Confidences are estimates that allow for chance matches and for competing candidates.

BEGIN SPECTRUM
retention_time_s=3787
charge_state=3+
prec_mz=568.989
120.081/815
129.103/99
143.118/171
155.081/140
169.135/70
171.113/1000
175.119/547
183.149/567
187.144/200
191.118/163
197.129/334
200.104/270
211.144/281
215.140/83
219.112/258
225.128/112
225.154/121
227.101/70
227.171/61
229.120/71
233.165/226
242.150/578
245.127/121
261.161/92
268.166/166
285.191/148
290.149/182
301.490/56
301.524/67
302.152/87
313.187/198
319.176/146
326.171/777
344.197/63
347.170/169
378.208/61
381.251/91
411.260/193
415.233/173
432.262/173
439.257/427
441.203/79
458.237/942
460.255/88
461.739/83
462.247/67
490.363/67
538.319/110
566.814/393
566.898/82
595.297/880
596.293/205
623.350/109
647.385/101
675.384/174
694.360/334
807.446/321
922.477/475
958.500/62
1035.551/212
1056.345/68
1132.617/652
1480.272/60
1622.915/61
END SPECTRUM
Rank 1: LGAAFLPLDLVHPADR
Confidence in the match: 99%
Formula: C79H125N21O21 | Calculated mass: 1703.9359 Da
Ion assignments: 171.113 = b2, 458.237 = y4, 595.297 = y5, 120.081 = imm F, 326.171 = int PLD, 1132.617 = y10, 242.150 = b3, 183.149 = int LP-CO, 175.119 = y1, 922.477 = y8, 439.257 = int LPLD, 566.814 = y10^2, 694.360 = y6, 807.446 = y7, 211.144 = int LP, 200.104 = int GAA, 219.112 = int AF, 233.165 = int FL-CO, 1035.551 = y9, 313.187 = b4, 290.149 = y2, 675.384 = int PLDLVH, 432.262 = a5, 143.118 = a2, 347.170 = int GAAF, 191.118 = int AF-CO, 285.191 = a4, 623.350 = y11^2, 261.161 = int FL, 460.255 = b5, 461.739 = y8^2, 441.203 = y4-NH3, 229.120 = int LD

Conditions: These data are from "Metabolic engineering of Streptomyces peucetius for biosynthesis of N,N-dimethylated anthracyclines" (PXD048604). Origin (species): Streptomyces peucetius subsp. caesius. The peptides come from proteins digested with trypsin. Precursors were fragmented using HCD; instrument: Q Exactive HF.